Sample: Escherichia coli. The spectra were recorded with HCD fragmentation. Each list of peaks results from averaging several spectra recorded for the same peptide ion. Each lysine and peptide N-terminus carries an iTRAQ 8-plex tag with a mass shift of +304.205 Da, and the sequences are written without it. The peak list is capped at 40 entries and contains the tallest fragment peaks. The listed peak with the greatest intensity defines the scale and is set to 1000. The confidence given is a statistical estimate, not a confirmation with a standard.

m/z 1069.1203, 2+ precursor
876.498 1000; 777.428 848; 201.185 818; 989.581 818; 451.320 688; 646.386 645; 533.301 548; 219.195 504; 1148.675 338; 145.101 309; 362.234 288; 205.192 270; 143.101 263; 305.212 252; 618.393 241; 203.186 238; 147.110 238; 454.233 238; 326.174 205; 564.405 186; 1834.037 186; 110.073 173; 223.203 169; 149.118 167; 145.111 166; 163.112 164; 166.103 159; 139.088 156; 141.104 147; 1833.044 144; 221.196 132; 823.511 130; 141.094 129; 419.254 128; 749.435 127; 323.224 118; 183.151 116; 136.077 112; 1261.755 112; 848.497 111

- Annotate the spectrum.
  451.320 -> y1+ +K; 564.405 -> y2+ +L; 823.511 -> y4+ +QM; 1148.675 -> y7+ +PLD; 1261.755 -> y8+ +L; 362.234 -> b1+ +G; 419.254 -> b2+ +G; 533.301 -> b3+ +N; 646.386 -> b4+ +L; 777.428 -> b5+ +M; 876.498 -> b6+ +V; 989.581 -> b7+ +L; 618.393 -> a4+; 749.435 -> a5+; 848.497 -> a6+; 326.174 -> internal PLD; 454.233 -> internal PLDQ; 305.212 -> tag ion

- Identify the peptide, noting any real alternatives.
  1. GGNLMVLPLDQMLK (0.99)

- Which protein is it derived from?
  Modulator of FtsH protease HflK (hflK, P0ABC7), residues 347 to 360.

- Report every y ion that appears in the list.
  y1, y2, y4, y7 and y8.

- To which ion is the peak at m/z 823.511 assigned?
  The identity of the m/z 823.511 peak is y4+: the last 4 residues (QMLK), charge 1+.

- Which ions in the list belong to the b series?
  b1, b2, b3, b4, b5, b6 and b7.